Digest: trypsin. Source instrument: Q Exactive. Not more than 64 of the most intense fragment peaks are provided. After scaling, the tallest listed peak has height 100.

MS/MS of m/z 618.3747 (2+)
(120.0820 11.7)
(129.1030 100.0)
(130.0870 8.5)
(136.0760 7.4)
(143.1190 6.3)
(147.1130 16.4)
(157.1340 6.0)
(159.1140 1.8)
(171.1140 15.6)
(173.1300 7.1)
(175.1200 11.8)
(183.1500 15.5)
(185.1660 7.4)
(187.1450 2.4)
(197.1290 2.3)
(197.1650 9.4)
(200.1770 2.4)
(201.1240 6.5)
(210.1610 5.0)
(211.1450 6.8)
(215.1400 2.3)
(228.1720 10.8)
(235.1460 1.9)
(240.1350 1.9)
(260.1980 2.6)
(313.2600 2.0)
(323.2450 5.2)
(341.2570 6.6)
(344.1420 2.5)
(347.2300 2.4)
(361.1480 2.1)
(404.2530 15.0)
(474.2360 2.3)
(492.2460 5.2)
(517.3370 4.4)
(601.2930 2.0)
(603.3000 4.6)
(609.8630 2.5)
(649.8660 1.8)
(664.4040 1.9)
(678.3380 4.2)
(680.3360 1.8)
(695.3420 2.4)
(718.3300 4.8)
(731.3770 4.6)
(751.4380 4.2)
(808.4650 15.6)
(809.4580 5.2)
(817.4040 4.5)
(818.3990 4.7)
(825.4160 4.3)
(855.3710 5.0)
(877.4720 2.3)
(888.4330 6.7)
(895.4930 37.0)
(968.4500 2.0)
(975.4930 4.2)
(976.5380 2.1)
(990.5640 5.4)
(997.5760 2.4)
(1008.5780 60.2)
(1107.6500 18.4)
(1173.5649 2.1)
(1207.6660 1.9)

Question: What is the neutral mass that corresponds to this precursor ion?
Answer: 1234.735 Da, obtained as 2 × (m/z − 1.00728).

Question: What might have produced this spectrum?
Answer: KVISGSFIGSIK - 99%

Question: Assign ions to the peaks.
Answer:
- 129.10: y(1)-H2O
- 1008.58: y(10)
- 895.49: y(9)
- 1107.65: y(11)
- 147.11: y(1)
- 171.11: int IG
- 808.47: y(8)
- 404.25: y(4)
- 120.08: imm. F
- 228.17: b(2)
- 130.09: y(1)-NH3
- 173.13: int IS-CO
- 211.15: b(2)-NH3
- 341.26: b(3)
- 201.12: int IS
- 143.12: int IG-CO
- 990.56: y(10)-H2O
- 323.25: b(3)-H2O
- 210.16: b(2)-H2O
- 517.34: y(5)
- 751.44: y(7)
- 260.20: y(2)
- 609.86: p-NH3^2+
- 347.23: y(3)
- 200.18: a(2)
- 313.26: a(3)
- 664.40: y(6)